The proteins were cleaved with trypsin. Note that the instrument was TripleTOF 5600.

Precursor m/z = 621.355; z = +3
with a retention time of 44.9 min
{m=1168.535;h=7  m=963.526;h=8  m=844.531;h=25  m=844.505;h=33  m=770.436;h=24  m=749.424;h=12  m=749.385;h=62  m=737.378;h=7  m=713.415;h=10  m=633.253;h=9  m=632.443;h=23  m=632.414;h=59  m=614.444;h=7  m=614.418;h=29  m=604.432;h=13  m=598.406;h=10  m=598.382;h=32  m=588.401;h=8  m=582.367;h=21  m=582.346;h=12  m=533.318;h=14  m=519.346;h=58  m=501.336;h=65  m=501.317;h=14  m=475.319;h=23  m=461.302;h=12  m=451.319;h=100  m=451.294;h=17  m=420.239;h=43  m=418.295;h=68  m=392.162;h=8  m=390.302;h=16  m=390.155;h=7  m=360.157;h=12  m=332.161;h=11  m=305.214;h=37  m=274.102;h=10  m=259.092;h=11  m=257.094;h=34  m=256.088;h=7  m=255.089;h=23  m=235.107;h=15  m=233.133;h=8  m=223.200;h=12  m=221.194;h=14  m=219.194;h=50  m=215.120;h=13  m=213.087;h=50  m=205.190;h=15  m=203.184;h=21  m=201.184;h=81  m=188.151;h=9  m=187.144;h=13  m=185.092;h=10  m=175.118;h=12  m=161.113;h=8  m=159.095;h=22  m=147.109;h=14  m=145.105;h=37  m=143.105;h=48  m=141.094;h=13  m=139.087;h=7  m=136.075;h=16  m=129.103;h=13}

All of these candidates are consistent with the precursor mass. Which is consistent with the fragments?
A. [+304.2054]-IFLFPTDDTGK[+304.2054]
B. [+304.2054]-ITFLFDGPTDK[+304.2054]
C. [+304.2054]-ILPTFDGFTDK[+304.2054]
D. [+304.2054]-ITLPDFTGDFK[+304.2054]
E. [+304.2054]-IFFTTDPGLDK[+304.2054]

Option: D; peptide: [+304.2054]-ITLPDFTGDFK[+304.2054]. Totals of matched b and y ions: 2 for A, 3 for B, 2 for C, 7 for D and 2 for E.

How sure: 99%
Peak identities: {"451.319": "y1", "418.295": "b1", "501.336": "b2-H2O", "519.346": "b2", "305.214": "tag ion", "844.505": "b5", "598.382": "y2", "614.418": "b3-H2O", "770.436": "y4", "390.302": "a1", "604.432": "a3", "360.157": "internal PDF", "274.102": "internal TGD", "713.415": "y3", "633.253": "internal PDFTGD"}